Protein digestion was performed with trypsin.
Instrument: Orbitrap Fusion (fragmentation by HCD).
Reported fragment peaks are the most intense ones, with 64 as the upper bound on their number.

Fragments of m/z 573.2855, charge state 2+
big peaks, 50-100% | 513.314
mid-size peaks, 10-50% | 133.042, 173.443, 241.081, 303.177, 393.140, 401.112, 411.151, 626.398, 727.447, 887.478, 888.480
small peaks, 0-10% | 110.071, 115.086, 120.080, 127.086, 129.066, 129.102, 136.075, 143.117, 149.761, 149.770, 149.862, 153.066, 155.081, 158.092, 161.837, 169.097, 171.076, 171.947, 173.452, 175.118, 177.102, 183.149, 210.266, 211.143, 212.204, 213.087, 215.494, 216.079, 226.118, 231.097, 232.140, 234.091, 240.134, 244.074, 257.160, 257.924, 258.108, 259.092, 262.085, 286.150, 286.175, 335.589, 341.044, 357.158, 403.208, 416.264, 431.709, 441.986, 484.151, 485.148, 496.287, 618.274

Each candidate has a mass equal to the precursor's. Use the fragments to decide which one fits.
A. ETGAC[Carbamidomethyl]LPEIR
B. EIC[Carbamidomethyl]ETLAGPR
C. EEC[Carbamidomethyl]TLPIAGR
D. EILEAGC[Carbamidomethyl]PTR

Which one? C, EEC[Carbamidomethyl]TLPIAGR. Series b and y, matched ions: 2 for A, 3 for B, 10 for C and 1 for D.

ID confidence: secure
Annotated peaks: 513.314 y5, 626.398 y6, 727.447 y7, 888.480 y8 M+1, 887.478 y8, 133.042 imm. C(cam), 241.081 b2-H2O, 401.112 b3-H2O, 303.177 y3, 231.097 a2, 175.118 y1, 259.092 b2, 262.085 int. C[Carbamidomethyl]T, 416.264 y4, 496.287 y5-NH3, 232.140 y2, 183.149 int. LP-CO, 244.074 int. C[Carbamidomethyl]T-H2O, 257.160 y5^2, 234.091 int. C[Carbamidomethyl]T-CO, 286.150 y3-NH3, 211.143 int. LP, 158.092 y1-NH3, 129.066 int. AG